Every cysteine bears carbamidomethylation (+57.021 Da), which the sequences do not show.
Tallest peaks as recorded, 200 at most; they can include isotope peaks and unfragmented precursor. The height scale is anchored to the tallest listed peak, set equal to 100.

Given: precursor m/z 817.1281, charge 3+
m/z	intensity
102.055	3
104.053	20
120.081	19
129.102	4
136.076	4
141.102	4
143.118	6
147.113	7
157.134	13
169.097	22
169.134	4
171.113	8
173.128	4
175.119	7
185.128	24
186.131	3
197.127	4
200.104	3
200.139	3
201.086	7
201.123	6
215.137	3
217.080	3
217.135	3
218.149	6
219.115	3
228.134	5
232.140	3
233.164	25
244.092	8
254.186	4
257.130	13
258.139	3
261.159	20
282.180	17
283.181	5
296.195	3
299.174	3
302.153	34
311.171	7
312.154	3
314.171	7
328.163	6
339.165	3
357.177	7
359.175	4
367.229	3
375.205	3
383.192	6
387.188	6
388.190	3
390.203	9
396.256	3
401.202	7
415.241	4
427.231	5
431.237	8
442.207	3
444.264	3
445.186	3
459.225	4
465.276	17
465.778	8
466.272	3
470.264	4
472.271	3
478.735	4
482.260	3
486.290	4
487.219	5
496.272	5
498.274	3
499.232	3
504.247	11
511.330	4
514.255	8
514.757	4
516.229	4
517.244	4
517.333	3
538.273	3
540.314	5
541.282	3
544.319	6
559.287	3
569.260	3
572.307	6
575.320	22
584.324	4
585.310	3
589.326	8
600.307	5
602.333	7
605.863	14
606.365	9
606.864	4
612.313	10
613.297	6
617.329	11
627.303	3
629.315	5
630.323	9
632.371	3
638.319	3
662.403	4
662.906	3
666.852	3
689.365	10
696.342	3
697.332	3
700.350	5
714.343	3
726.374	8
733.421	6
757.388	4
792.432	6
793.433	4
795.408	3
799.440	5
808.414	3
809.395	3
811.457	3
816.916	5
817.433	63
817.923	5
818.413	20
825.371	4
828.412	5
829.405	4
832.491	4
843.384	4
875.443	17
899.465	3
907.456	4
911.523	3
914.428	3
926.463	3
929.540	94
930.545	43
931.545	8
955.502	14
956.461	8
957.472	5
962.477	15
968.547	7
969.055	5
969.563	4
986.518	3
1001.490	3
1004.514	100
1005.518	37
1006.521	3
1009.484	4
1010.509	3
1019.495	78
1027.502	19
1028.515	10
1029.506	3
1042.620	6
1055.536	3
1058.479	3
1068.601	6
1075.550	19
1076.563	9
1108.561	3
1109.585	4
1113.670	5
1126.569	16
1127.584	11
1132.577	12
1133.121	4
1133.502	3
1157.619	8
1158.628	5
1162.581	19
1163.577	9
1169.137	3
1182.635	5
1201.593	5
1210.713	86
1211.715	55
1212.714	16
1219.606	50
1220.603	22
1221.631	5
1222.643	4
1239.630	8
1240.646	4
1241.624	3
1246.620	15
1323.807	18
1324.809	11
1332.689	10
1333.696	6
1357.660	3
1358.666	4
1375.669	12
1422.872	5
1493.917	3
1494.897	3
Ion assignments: 175.119: y1 | 632.371: y5 | 733.421: y6 | 832.491: y7 | 929.540: y8 | 465.276: y8 2+ | 1042.620: y9 | 1113.670: y10 | 1210.713: y11 | 605.863: y11 2+ | 1323.807: y12 | 662.403: y12 2+ | 1422.872: y13 | 1493.917: y14 | 968.547: y19 2+ | 1068.601: y21 2+ | 1133.121: y22 2+ | 185.128: b2 | 314.171: b3 | 401.202: b4 | 629.315: b6 | 700.350: b7 | 828.412: b9 | 956.461: b10 | 1027.502: b11 | 1126.569: b12 | 200.139: y3-NH3 2+ | 911.523: y8-H2O | 383.192: b4-H2O | 496.272: b5-H2O | 1009.484: b11-H2O | 1108.561: b12-H2O | 1221.631: b13-H2O | 157.134: a2 | 811.457: precursor-NH3 3+ | 200.104: AGA internal | 244.092: DAG internal | 282.180: LPA internal | 328.163: AGAQ internal | 357.177: LDAG internal | 387.188: SLDA internal | 102.055: immonium E | 186.131: b2 isotope | 283.181: LPA internal isotope | 388.190: SLDA internal isotope | 465.778: y8 2+ isotope | 606.365: y11 2+ isotope | 606.864: y11 2+ 2nd isotope | 662.906: y12 2+ isotope | 930.545: y8 isotope | 931.545: y8 2nd isotope | 957.472: b10 isotope | 969.055: y19 2+ isotope | 969.563: y19 2+ 2nd isotope | 1211.715: y11 isotope | 1212.714: y11 2nd isotope | 1222.643: b13-H2O isotope | 1324.809: y12 isotope
Plausible peptides:
* IAESLDAGAQAVLPAIPVTDTLKR (very high)
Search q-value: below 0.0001 | Observed mass: 2448.362 Da | Residues the ladder does not order: I1-A2, G8-A9, D20-K23

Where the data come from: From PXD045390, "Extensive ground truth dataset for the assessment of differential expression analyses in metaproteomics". Cleavage enzyme: trypsin. Spectra were acquired by HCD fragmentation; the instrument was Orbitrap Exploris 480.